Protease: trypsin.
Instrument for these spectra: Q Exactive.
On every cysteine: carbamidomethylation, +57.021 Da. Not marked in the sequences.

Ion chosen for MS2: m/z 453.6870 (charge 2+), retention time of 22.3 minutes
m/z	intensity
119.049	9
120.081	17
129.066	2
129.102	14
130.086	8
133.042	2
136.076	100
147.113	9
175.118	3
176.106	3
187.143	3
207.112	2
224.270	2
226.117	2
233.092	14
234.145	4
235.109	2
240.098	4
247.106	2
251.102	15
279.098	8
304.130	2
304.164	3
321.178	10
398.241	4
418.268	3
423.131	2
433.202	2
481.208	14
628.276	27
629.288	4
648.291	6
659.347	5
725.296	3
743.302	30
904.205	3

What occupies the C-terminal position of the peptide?
Lysine, i.e. K.

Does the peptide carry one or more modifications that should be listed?
No, there is none to report.

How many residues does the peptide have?
It contains 7 residues.

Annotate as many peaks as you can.
147.113 [y1 +K] | 234.145 [y2 +S] | 321.178 [y3 +S] | 481.208 [y4 +C] | 628.276 [y5 +F] | 743.302 [y6 +D] | 279.098 [b2 +YD] | 129.102 [y1-H2O] | 130.086 [y1-NH3] | 725.296 [y6-H2O] | 251.102 [a2] | 423.131 [internal DFC] | 120.081 [F immonium] | 133.042 [C(cam) immonium] | 136.076 [Y immonium]

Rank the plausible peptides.
YDFCSSK (almost certain)

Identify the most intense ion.
The peak at m/z 136.076 comes from Y immonium, that is, the immonium ion of tyrosine.